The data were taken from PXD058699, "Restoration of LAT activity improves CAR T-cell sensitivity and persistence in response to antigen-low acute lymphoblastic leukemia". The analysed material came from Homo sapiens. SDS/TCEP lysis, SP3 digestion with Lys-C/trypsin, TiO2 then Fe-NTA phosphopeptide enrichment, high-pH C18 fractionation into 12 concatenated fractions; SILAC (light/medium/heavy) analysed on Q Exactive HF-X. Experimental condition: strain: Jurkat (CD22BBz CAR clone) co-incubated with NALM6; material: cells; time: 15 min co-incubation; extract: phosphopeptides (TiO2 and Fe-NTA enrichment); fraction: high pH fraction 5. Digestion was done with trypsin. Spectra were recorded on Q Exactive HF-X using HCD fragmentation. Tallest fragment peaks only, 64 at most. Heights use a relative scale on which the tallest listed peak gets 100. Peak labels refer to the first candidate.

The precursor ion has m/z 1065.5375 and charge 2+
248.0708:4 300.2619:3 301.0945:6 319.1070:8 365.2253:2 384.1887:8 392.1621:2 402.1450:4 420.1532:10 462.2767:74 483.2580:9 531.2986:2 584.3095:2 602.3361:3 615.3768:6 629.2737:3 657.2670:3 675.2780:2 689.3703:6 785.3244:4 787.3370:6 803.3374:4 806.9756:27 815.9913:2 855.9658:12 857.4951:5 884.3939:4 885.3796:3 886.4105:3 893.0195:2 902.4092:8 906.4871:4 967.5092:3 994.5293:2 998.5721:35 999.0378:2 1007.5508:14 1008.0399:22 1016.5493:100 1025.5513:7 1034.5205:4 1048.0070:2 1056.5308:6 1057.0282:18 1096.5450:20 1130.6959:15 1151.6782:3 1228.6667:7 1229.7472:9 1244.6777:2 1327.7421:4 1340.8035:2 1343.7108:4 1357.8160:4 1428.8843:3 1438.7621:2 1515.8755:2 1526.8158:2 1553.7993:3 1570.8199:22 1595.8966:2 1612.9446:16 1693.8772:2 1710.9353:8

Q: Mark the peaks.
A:
365.2253: y3
462.2767: y4
629.2737: y5
787.3370: y7
886.4105: y8
1096.5450: y10
1228.6667: y11
1327.7421: y12
1526.8158: y14
1710.9353: y16
855.9658: y16(2+)
906.4871: y17(2+)
248.0708: b2
319.1070: b3
420.1532: b4
675.2780: b7
803.3374: b8
902.4092: b9
1034.5205: b10
1244.6777: b12
1343.7108: b13
531.2986: y5-H3PO4
602.3361: y6-H3PO4
689.3703: y7-H3PO4
998.5721: y10-H3PO4
1130.6959: y11-H3PO4
1229.7472: y12-H3PO4
615.3768: y12-H3PO4(2+)
1357.8160: y13-H3PO4
1438.7621: y13-NH3
1428.8843: y14-H3PO4
1515.8755: y15-H3PO4
1612.9446: y16-H3PO4
1693.8772: y16-NH3
806.9756: y16-H3PO4(2+)
857.4951: y17-H3PO4(2+)
893.0195: y18-H3PO4(2+)
301.0945: b3-H2O
402.1450: b4-H2O
657.2670: b7-H2O
785.3244: b8-H2O
884.3939: b9-H2O
885.3796: b9-NH3
1570.8199: b16-H3PO4
392.1621: a4
1016.5493: precursor-H3PO4(2+)
1056.5308: precursor-H2O(2+)
1057.0282: precursor-NH3(2+)
384.1887: int(PSAQ)
483.2580: int(PSAQV)

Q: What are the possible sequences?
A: C(+57.02)SATPSAQVK(+4.03)PIVSAS(+79.97)PPSR(+6.02), confident, 99%

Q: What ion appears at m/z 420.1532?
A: The ion b4 accounts for m/z 420.1532: the first 4 residues (CSAT), charge 1+.

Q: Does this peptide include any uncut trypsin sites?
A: It has none.

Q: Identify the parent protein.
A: RNA-binding protein 33 (RBM33, Q96EV2), residues 726 to 745.